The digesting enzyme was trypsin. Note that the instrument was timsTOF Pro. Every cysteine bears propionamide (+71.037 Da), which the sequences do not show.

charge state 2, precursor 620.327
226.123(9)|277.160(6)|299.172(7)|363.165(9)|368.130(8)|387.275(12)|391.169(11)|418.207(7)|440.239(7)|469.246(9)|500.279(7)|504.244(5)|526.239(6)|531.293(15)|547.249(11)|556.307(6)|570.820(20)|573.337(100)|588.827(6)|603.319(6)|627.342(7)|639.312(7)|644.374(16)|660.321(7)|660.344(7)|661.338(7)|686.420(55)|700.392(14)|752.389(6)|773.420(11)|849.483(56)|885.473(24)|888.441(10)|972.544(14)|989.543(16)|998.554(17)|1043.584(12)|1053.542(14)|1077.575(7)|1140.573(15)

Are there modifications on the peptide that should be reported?
Yes. Mods: oxidation on M4.

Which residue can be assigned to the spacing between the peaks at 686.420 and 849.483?
The gap is 163.063, which matches tyrosine (Y), residue mass 163.063.

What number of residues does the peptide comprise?
Length: 11 residues.

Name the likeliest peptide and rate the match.
VSGM(ox)YLGELVR
Reliability: almost certain, 99%

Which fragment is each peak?
573.34 [y5], 849.48 [y7], 686.42 [y6], 989.54 [y9-64], 1140.57 [y10], 1053.54 [y9], 387.28 [y3], 391.17 [b4], 368.13 [int. GM(ox)Y], 556.31 [y5-17], 603.32 [b6-64]

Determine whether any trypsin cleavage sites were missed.
No missed cleavages.

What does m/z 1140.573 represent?
Ion: y10. m/z: 1140.573. Corresponds to the last 10 residues (SGMYLGELVR), charge 1+.

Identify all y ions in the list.
y3, y5, y6, y7, y9 and y10.

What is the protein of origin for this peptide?
Hexokinase-1 (HK1, P19367), residues 297 to 307.